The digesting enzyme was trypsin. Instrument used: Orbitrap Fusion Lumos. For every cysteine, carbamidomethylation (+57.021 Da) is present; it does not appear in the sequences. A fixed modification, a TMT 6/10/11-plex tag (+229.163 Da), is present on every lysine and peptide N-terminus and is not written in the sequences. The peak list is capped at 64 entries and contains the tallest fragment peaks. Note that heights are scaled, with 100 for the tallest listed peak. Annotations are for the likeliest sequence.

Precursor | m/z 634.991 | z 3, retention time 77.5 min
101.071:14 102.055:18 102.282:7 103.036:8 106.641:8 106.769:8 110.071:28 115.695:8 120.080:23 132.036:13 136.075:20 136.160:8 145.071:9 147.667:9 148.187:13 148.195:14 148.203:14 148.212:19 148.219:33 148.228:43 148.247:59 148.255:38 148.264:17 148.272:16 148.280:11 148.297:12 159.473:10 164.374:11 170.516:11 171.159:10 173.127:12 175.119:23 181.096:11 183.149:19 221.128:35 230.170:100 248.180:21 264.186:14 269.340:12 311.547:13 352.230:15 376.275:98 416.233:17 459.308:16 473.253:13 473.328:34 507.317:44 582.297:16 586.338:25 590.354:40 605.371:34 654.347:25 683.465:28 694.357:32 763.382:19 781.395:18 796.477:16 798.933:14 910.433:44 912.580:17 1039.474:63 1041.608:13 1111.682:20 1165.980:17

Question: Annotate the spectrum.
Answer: 376.275 -> y1 | 507.317 -> y2 | 654.347 -> y3 | 694.357 -> b4 | 781.395 -> b5 | 910.433 -> b6 | 1039.474 -> b7 | 590.354 -> y3-CH4SO | 763.382 -> b5-H2O | 102.055 -> immonium E | 136.075 -> immonium Y | 230.170 -> whole tag

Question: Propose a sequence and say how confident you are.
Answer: YEATSEEPIM[Oxidation]MK
Conf.: 0.98

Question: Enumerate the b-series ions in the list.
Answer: b4, b5, b6 and b7.